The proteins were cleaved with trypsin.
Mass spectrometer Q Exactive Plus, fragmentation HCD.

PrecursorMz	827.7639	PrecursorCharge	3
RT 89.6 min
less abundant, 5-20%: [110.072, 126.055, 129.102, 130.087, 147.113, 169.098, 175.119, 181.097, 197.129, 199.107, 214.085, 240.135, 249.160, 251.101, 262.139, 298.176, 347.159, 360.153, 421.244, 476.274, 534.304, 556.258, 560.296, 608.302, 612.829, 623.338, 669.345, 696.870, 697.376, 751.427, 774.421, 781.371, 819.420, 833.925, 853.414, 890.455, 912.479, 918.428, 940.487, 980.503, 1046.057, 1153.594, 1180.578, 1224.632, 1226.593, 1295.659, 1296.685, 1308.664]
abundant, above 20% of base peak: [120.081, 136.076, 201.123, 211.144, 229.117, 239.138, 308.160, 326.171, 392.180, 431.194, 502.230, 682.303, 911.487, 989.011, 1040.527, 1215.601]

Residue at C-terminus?
Lysine, symbol K.

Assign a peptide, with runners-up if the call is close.
1. DLYLPTIEDIKDEANKFTIDK, probability 0.99

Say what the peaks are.
120.081: imm F, 129.102: y1-H2O, 130.087: y1-NH3, 136.076: imm Y, 147.113: y1, 201.123: a2, 229.117: b2, 262.139: y2, 392.180: b3, 476.274: y4, 556.258: PTIED internal, 623.338: y5, 669.345: PTIEDI internal, 751.427: y6, 940.487: y16²⁺, 980.503: y17-NH3²⁺, 989.011: y17²⁺, 1180.578: y10, 1308.664: y11

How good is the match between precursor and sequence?
The deviation from the calculated m/z of 827.7635 is +0.5 ppm.